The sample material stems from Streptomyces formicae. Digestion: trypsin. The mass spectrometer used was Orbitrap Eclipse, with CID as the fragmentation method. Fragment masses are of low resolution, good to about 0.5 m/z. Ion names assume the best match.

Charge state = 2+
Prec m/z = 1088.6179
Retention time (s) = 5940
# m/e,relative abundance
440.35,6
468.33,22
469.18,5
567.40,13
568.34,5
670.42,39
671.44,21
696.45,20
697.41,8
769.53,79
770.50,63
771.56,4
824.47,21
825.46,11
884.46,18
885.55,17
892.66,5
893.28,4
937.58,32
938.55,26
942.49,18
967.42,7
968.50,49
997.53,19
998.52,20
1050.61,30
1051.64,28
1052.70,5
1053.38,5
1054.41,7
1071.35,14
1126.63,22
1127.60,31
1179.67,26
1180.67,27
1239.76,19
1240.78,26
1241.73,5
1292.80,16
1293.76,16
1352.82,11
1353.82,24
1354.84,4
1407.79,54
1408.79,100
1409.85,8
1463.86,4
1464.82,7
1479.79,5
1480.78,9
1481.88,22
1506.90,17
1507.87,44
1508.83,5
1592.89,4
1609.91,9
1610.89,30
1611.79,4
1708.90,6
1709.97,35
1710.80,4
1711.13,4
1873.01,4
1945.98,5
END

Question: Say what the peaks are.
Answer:
769.53 → y7
1407.79 → b9
670.42 → y6
937.58 → b5
1050.61 → b6
1179.67 → b7
468.33 → b1
1126.63 → y10
824.47 → b4
671.44 → y6 13C
696.45 → b3
1239.76 → y11
997.53 → y9
884.46 → y8
1506.90 → b10
1292.80 → b8
1293.76 → b8 13C
567.40 → b2
825.46 → b4 13C
1352.82 → y12
1480.78 → y13
1609.91 → y14
697.41 → b3 13C
1708.90 → y15
440.35 → a1
568.34 → b2 13C
469.18 → b1 13C
1592.89 → y14-NH3
1463.86 → y13-NH3

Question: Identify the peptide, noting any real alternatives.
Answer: (tmtpro)-YVEQLIELDVPVEAVR [0.99]

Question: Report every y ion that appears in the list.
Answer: y6, y7, y8, y9, y10, y11, y12, y13, y14 and y15.

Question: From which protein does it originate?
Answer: Transcriptional regulator, DeoR family (KY5_6161, A0A291QHI3), residues 40 to 55.